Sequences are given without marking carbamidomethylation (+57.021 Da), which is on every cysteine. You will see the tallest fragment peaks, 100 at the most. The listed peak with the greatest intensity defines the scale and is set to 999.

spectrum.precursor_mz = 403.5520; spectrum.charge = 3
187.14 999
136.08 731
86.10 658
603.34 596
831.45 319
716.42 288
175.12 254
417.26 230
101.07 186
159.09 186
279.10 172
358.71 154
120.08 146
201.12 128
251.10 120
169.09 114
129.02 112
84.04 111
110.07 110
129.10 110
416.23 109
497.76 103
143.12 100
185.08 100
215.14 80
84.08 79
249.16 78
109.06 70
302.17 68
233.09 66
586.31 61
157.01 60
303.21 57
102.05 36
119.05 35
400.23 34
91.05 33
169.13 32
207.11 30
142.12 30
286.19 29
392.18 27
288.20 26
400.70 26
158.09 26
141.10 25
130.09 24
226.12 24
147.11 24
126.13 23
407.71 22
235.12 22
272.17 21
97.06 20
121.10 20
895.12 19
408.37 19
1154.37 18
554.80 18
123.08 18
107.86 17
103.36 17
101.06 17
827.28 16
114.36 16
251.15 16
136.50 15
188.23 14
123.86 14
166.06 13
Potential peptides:
1. TLYDIWNKR [0.99]
Modified residues: none | Elemental formula: C56H85N15O15 | Theoretical neutral mass: 1207.6350 Da | Mass error: -0.6 ppm | Matched intensity: 71% | Bond coverage: 7 of 8 | Stretches of unproven order: T1-L2
Labelled peaks: 84.08 (immonium K-NH3) | 86.10 (immonium L/I) | 136.08 (immonium Y) | 158.09 (y(1)-NH3+) | 159.09 (immonium W) | 175.12 (y(1)+) | 187.14 (a(2)+) | 215.14 (b(2)+) | 251.10 (int. YD-CO) | 279.10 (int. YD) | 286.19 (y(2)-NH3+) | 302.17 (y(4)++) | 303.21 (y(2)+) | 358.71 (y(5)++) | 392.18 (int. LYD) | 400.23 (y(3)-NH3+) | 407.71 (y(6)-NH3++) | 416.23 (y(6)++) | 417.26 (y(3)+) | 497.76 (y(7)++) | 586.31 (y(4)-NH3+) | 603.34 (y(4)+) | 716.42 (y(5)+) | 831.45 (y(6)+)

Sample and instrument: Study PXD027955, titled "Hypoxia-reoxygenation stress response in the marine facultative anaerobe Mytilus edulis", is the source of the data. This one is from Mytilus edulis. Sample details: material: digestive gland mitochondria; extract: phosphoprotein enrichment; treatment: hypoxia-reoxygenation (10 min anoxia, 15 min reoxygenation). Proteolysis: trypsin. The data come from Q Exactive.